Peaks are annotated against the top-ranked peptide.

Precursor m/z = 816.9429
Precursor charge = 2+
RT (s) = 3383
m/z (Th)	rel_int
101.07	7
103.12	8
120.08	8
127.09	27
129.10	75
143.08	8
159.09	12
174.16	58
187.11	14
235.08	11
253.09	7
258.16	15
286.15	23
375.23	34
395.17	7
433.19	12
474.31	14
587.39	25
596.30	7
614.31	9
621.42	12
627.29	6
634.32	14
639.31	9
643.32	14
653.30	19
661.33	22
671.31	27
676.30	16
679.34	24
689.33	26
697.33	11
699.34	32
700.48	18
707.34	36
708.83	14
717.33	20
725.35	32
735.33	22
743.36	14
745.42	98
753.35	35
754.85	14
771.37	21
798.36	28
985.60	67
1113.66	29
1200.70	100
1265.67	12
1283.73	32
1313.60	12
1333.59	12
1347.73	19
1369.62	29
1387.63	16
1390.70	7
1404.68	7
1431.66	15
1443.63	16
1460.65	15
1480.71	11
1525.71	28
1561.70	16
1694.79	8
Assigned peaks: y3 at 375.23; y4 at 474.31; y5 at 587.39; y6 at 700.48; y9 at 985.60; y10 at 1113.66; y11 at 1200.70; y12 at 1347.73; b2 at 286.15; b3 at 433.19; y12-CH4SO at 1283.73; a2 at 258.16; imm Q at 101.07; imm W at 159.09
Top hit: VWM(+15.99)SQGDIILVSLR - very high, 99%
Mods: oxidation on M3 | Chemical formula: C73H121N19O21S | Explained intensity: 29% | Cleavages seen: 8 of 13 | Measured neutral mass: 1631.871 Da | Order not shown by the fragments: V1-W2, G6-I8, S12-R14

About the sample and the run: Proteins were subjected to digestion with trypsin.